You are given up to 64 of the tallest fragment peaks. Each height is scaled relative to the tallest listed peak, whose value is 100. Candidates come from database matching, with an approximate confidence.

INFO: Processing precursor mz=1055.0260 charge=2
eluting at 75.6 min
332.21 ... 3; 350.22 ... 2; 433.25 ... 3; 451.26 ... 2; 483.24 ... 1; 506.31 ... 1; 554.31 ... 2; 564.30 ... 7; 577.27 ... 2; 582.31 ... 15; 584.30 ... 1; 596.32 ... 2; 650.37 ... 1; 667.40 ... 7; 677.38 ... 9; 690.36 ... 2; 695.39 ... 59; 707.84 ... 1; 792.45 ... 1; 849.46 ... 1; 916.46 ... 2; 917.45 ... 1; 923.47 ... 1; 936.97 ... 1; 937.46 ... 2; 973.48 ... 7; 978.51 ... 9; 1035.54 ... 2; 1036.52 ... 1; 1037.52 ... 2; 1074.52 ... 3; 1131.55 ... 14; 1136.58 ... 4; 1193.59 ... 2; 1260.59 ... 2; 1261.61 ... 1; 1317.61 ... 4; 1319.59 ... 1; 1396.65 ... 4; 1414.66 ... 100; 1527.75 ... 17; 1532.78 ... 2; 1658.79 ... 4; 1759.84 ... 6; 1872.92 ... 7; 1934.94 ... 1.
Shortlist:
- HVITMLPGEGTGPEICEAVR	99%
Modified residues: none
Formula: C90H149N25O29S2
Calculated monoisotopic mass: 2108.0394 Da
Precursor error: -0.9 ppm
Intensity explained: 95%
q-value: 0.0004
Measured neutral mass: 2108.037 Da
Order not fixed by the main ion series: H1-V2, P13-E14, C16-V19
Ion assignments: 332.21 b(3)-H2O, 350.22 b(3), 433.25 b(4)-H2O, 451.26 b(4), 554.31 a(5), 564.30 b(5)-H2O, 577.27 y(5), 582.31 b(5), 667.40 a(6), 677.38 b(6)-H2O, 690.36 y(6), 695.39 b(6), 707.84 y(14)++, 792.45 b(7), 849.46 b(8), 916.46 y(8), 936.97 y(18)++, 937.46 y(18)++ isotope, 973.48 y(9), 978.51 b(9), 1035.54 b(10), 1074.52 y(10), 1131.55 y(11), 1136.58 b(11), 1193.59 b(12), 1260.59 y(12), 1317.61 y(13), 1396.65 y(14)-H2O, 1414.66 y(14), 1527.75 y(15), 1532.78 b(15), 1658.79 y(16), 1759.84 y(17), 1872.92 y(18), 1934.94 b(19)

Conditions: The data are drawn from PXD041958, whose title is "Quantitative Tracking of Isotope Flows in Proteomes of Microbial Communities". The study develops a proteomic stable isotope probing method that identifies and quantifies 15N incorporation into thousands of proteins from microbial community samples. It was validated with acid mine drainage biofilm standards of known 15N enrichment and then used to follow 15N flow from established into regrowing biofilms over time. These runs are repeat injections of one dynamic SIP sample at the first time point. Proteins were cut into peptides with trypsin. Instrument: LTQ Orbitrap Velos, CID.